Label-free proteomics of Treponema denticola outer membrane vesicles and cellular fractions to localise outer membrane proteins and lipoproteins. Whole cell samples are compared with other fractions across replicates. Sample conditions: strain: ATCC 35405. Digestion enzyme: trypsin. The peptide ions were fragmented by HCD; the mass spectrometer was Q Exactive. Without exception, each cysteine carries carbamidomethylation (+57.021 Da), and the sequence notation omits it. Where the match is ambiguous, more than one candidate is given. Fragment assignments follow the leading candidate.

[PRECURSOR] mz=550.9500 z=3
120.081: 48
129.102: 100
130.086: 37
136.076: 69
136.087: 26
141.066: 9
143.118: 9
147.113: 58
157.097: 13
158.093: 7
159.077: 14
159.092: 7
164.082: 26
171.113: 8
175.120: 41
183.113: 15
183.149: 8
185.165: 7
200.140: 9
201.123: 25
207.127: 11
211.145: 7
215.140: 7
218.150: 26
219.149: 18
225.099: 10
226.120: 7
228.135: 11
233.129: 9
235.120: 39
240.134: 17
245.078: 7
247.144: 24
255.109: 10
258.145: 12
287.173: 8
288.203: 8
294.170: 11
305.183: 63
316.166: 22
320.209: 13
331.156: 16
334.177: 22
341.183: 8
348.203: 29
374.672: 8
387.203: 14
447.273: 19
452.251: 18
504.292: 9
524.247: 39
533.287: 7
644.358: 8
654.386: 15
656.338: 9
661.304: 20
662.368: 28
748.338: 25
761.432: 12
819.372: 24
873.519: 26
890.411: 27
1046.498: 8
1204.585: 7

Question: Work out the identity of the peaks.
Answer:
- int(VG-CO), 129.102
- imm(Y), 136.076
- a1, 136.087
- int(GT-H2O), 141.066
- int(VA-CO), 143.118
- int(VG), 157.097
- y1-NH3, 158.093
- int(GT), 159.077
- b1, 164.082
- int(VA), 171.113
- y1, 175.120
- a2, 207.127
- int(SH), 225.099
- int(GVA), 228.135
- b2, 235.120
- int(VGT-H2O), 240.134
- int(VGT), 258.145
- b6-H2O++, 294.170
- a3, 320.209
- y5++, 331.156
- b3, 348.203
- y6++, 374.672
- b4, 447.273
- b10++, 452.251
- b5, 504.292
- y4, 524.247
- b7-H2O, 644.358
- y5, 661.304
- b7, 662.368
- y6, 748.338
- b8, 761.432
- y7, 819.372
- y8, 890.411
- y10, 1046.498
- y12, 1204.585

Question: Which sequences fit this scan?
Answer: [+26.0157]-HALVGTGVAASHGYER
Reliability: probable
Alternatives: none in contention

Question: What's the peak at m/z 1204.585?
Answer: That peak, m/z 1204.585, is y12: the last 12 residues (GTGVAASHGYER), charge 1+.

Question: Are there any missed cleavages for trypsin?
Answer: There are none.